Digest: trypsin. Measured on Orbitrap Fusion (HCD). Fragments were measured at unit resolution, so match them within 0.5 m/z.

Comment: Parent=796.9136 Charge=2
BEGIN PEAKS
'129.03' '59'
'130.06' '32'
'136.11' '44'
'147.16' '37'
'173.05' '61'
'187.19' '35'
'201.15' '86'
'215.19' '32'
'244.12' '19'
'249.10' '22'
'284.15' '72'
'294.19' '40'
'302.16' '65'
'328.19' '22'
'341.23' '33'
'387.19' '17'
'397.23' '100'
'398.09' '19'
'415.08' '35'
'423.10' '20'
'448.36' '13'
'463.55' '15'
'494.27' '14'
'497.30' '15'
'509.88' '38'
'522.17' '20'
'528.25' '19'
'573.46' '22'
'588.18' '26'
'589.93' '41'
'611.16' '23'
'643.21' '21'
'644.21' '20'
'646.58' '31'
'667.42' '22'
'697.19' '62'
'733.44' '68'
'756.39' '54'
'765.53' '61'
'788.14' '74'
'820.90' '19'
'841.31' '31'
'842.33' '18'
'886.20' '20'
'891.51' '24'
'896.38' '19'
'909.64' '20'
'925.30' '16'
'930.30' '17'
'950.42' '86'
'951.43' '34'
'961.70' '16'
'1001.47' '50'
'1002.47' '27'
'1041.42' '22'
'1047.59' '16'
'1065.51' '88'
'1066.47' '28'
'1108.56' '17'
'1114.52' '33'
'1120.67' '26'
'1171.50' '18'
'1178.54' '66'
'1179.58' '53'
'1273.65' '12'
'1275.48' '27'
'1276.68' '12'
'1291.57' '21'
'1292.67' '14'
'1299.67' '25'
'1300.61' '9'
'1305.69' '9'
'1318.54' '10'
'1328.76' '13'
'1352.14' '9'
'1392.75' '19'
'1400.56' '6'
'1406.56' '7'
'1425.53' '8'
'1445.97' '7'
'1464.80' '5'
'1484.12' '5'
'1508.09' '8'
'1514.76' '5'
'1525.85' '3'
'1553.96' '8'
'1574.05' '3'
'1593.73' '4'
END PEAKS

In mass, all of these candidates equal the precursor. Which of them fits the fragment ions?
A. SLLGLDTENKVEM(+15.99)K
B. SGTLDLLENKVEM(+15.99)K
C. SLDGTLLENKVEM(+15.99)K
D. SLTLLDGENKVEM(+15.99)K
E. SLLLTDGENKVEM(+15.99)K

Choice D, SLTLLDGENKVEM(+15.99)K.

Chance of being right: 99%
Fragment ions:
129.03	y1-H2O
147.16	y1
173.05	a2
201.15	b2
284.15	b3-H2O
294.19	y2
302.16	b3
387.19	a4
397.23	b4-H2O
398.09	b4-H2O isotope
423.10	y3
522.17	y4
528.25	b5
589.93	y10++
646.58	y11++
697.19	y12++
788.14	p-H2O++
950.42	y8
951.43	y8 isotope
1065.51	y9
1066.47	y9 isotope
1178.54	y10
1179.58	y10 isotope
1273.65	y11-H2O
1291.57	y11
1292.67	y11 isotope
1299.67	b12
1300.61	b12 isotope
1392.75	y12